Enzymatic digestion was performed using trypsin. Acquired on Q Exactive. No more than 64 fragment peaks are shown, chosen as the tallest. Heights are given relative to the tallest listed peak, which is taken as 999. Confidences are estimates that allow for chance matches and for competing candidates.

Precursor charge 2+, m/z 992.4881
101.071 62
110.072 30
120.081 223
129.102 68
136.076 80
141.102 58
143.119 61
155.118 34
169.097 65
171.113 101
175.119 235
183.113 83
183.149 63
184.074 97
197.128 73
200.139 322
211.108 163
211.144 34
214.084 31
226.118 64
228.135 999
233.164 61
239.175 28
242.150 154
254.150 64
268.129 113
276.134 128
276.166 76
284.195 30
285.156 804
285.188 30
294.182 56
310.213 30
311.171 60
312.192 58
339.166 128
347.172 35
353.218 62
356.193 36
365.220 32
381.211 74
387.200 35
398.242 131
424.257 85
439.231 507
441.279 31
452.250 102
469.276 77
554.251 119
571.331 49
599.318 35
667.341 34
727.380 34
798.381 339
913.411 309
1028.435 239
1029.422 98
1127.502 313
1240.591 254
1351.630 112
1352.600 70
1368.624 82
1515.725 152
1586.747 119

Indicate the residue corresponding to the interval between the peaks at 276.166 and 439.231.
The interval measures 163.065 and matches tyrosine (Y), residue mass 163.063.

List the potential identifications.
NLGLAFQLVDDMLDYTR
Chance of being right: 90%

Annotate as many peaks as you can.
immonium Q at 101.071 | immonium F at 120.081 | immonium Y at 136.076 | internal-LG-CO at 143.119 | internal-LG at 171.113 | y1 at 175.119 | a2 at 200.139 | b2-NH3 at 211.108 | b2 at 228.135 | internal-QL at 242.150 | b3-NH3 at 268.129 | internal-FQ at 276.134 | y2 at 276.166 | internal-LGL at 284.195 | b3 at 285.156 | internal-AFQ at 347.172 | b4-NH3 at 381.211 | b4 at 398.242 | y3 at 439.231 | a5 at 441.279 | b5-NH3 at 452.250 | b5 at 469.276 | y4 at 554.251 | b6-NH3 at 599.318 | y5 at 667.341 | b7-NH3 at 727.380 | y6 at 798.381 | y7 at 913.411 | y8 at 1028.435 | y9 at 1127.502 | y10 at 1240.591 | y11-NH3 at 1351.630 | y12 at 1515.725 | y13 at 1586.747

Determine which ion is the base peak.
The ion b2 accounts for m/z 228.135: the first 2 residues (NL), charge 1+.

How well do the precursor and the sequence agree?
m/z calculated: 992.4959. Resulting error: -7.8 ppm.

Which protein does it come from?
Probable hexaprenyl pyrophosphate synthase, mitochondrial (NCU02305, Q7S565), residues 332 to 348.

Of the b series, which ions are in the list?
b2, b3, b4 and b5.